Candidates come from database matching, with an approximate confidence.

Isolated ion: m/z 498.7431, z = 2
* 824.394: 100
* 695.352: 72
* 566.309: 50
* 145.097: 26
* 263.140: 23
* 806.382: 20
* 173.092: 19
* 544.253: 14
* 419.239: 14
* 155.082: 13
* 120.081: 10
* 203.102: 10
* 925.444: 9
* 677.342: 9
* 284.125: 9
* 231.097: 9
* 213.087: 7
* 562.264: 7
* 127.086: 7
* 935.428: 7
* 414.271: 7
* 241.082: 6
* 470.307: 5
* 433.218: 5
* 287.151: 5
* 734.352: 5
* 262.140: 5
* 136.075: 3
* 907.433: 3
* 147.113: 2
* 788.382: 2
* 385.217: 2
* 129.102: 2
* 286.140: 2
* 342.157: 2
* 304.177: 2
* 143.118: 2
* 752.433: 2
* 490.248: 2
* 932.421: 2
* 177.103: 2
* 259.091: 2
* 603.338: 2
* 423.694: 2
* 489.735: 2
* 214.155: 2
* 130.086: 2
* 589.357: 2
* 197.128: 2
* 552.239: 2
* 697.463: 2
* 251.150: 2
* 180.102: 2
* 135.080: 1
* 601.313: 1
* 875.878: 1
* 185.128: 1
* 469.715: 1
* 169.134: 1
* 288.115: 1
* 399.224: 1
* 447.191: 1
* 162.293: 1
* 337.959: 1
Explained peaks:
120.081 → Imm-F
145.097 → a2
155.082 → b2-H2O
173.092 → b2
203.102 → TE-CO internal
213.087 → TE-H2O internal
231.097 → TE internal
241.082 → EE-H2O internal
259.091 → EE internal
263.140 → y2
284.125 → b3-H2O
304.177 → FR internal
419.239 → y3
433.218 → EFR internal
489.735 → precursor-H2O 2+
562.264 → EEFR internal
566.309 → y4
677.342 → y5-H2O
695.352 → y5
734.352 → b6
806.382 → y6-H2O
824.394 → y6
907.433 → y7-H2O
925.444 → y7
Candidate sequences: {"ATEEFRPF": 0.99}
Modifications: none
Elemental formula: C46H65N11O14
Theoretical neutral mass: 995.4712 Da
Precursor error: +0.4 ppm
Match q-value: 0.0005
Neutral mass: 995.472 Da
Peptide ends: one end was not made by the enzyme
Stretches of unproven order: P7-F8

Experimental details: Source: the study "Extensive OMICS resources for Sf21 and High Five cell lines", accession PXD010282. Species in the dataset: Spodoptera frugiperda and Trichoplusia ni. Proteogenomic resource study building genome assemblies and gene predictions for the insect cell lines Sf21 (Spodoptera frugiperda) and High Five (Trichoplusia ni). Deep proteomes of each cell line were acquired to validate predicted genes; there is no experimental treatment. Recorded for this sample: strain: High Five; material: cells; extract: tryptic peptides, high pH reversed-phase prefractionated; method: MaxQuant Andromeda peak list, HCD FTMS. The digesting enzyme was trypsin. Peaks come from MaxQuant's processed lists, in which most multiply charged fragments are given as 1+.